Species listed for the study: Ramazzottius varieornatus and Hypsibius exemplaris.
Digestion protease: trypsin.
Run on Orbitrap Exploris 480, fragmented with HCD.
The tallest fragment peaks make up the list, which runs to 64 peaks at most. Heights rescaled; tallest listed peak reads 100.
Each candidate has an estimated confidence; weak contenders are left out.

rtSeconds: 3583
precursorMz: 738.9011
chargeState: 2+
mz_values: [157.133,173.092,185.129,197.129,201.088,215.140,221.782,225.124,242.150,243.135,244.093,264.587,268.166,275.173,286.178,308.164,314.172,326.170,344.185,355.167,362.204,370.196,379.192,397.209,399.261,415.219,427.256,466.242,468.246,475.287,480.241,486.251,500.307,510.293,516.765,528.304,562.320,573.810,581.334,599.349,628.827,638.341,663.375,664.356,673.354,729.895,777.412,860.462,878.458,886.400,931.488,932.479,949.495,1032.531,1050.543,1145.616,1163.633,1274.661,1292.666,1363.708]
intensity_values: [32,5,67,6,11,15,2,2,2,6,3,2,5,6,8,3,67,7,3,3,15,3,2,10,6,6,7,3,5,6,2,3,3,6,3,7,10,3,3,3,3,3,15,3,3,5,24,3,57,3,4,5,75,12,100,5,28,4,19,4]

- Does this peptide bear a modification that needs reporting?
  Nope.

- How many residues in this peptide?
  It has 15 residues.

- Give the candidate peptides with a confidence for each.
  1) LAELTATNTSLSGAK, probability 0.99

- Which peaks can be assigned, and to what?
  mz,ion
275.173,y3
362.204,y4
475.287,y5
562.320,y6
663.375,y7
777.412,y8
878.458,y9
949.495,y10
1050.543,y11
1163.633,y12
1292.666,y13
1363.708,y14
185.129,b2
314.172,b3
427.256,b4
528.304,b5
931.488,y10-H2O
466.242,y10-H2O++
1032.531,y11-H2O
1145.616,y12-H2O
573.810,y12-NH3++
1274.661,y13-H2O
673.354,y14-H2O++
510.293,b5-H2O
581.334,b6-H2O
157.133,a2
286.178,a3
399.261,a4
500.307,a5
729.895,precursor-H2O++
173.092,TA internal
197.129,LT-H2O internal
201.088,AE internal
215.140,LT internal
225.124,EL-H2O internal
243.135,EL internal
326.170,ELT-H2O internal
344.185,ELT internal
415.219,AELT internal

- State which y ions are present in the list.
  y3, y4, y5, y6, y7, y8, y9, y10, y11, y12, y13 and y14.

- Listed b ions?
  b2, b3, b4 and b5.

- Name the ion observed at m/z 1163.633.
  The peak at m/z 1163.633 is assigned to y12, which represents the last 12 residues (LTATNTSLSGAK), charge 1+.

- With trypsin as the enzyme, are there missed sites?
  No site was missed.